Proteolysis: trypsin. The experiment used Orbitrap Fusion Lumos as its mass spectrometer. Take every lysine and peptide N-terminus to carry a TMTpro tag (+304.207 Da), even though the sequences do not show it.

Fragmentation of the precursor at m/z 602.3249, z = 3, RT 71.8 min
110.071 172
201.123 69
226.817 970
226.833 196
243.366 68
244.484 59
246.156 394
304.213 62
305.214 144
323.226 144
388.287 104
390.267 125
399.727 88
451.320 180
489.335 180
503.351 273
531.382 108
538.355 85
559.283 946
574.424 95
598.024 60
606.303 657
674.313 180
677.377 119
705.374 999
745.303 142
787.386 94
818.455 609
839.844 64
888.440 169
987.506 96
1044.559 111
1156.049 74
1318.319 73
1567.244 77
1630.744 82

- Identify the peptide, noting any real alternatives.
  EGDVLVTLDPTDAR
Match confidence: high

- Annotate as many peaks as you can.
  y(2) (246.16) | y(5) (559.28) | y(6) (674.31) | y(7) (787.39) | y(8) (888.44) | y(9) (987.51) | b(3) (606.30) | b(4) (705.37) | b(5) (818.46) | a(4) (677.38) | VT internal (201.12) | cleaved tag (305.21)

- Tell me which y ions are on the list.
  y2, y5, y6, y7, y8 and y9.

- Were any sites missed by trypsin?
  No site was missed.

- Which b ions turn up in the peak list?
  b3, b4 and b5.

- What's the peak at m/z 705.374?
  Ion b(4) is the peak at m/z 705.374: the first 4 residues (EGDV), charge 1+.